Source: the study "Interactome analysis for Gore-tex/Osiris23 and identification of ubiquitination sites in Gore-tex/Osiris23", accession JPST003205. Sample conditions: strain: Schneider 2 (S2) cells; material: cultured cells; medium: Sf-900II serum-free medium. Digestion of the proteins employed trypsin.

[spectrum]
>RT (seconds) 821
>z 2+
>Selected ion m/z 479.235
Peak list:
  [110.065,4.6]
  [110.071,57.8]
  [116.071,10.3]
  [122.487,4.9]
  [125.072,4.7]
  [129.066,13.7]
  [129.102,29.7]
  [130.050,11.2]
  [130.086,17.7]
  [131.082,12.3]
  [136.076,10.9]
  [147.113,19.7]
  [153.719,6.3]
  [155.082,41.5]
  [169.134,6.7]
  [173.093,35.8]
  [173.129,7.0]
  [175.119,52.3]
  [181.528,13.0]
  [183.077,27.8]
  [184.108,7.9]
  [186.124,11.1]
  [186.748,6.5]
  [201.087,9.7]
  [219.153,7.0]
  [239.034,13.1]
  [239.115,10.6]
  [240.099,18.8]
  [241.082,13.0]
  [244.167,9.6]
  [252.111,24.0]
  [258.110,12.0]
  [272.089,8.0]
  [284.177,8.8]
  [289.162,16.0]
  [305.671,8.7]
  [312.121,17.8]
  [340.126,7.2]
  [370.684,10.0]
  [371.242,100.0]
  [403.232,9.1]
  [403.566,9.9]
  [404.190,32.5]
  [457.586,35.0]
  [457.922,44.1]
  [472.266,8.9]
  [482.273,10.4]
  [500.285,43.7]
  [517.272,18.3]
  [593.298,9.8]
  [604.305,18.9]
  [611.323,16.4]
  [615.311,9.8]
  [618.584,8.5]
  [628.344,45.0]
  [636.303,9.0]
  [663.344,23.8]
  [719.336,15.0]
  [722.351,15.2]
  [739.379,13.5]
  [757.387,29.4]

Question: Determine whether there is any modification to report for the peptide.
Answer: No modification to report.

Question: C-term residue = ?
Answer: Arginine, R.

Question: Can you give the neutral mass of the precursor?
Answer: M = (m/z − 1.00728) × 2 = 956.455 Da.

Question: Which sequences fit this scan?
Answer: EAEQEPVR
Estimated probability: 99%

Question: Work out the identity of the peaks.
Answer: 173.093 is a2; 175.119 is y1; 183.077 is b2-H2O; 201.087 is b2; 305.671 is y5-H2O^2; 312.121 is b3-H2O; 370.684 is y6-NH3^2; 371.242 is y3; 482.273 is y4-H2O; 500.285 is y4; 611.323 is y5-NH3; 628.344 is y5; 739.379 is y6-H2O; 757.387 is y6

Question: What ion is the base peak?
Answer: m/z 371.242 is y3: the last 3 residues (PVR), charge 1+.

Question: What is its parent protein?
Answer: Drosophila dodeca-satellite protein 1 (Dp1, Q9U982), residues 960 to 967.